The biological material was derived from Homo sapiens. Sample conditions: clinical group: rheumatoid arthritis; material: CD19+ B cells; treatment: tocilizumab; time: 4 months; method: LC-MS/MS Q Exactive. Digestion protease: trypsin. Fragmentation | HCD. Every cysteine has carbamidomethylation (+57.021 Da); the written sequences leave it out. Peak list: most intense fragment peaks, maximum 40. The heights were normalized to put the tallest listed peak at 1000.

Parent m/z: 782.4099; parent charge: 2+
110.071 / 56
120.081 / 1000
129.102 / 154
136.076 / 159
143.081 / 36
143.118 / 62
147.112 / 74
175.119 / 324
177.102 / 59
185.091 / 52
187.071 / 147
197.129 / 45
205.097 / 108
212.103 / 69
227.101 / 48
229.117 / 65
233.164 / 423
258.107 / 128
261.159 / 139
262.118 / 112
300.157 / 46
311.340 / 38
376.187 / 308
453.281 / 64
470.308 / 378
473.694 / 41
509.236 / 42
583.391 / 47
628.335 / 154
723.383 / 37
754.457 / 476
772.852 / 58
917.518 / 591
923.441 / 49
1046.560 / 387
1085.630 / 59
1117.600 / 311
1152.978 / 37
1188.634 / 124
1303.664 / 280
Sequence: FLDAAEYGNIPVVR
Probability: 99%
Error: -2.6 ppm | Backbone bonds with an ion: 9 of 13 | Order not shown by the fragments: F1-L2, G8-N9, P11-V13
Marked peaks: 175.119 -> y1 | 470.308 -> y4 | 583.391 -> y5 | 754.457 -> y7 | 917.518 -> y8 | 1046.560 -> y9 | 1117.600 -> y10 | 1188.634 -> y11 | 1303.664 -> y12 | 261.159 -> b2 | 376.187 -> b3 | 453.281 -> y4-NH3 | 233.164 -> a2 | 143.081 -> int AA | 187.071 -> int DA | 197.129 -> int PV | 229.117 -> int LD | 258.107 -> int DAA | 300.157 -> int LDA | 120.081 -> F immonium | 136.076 -> Y immonium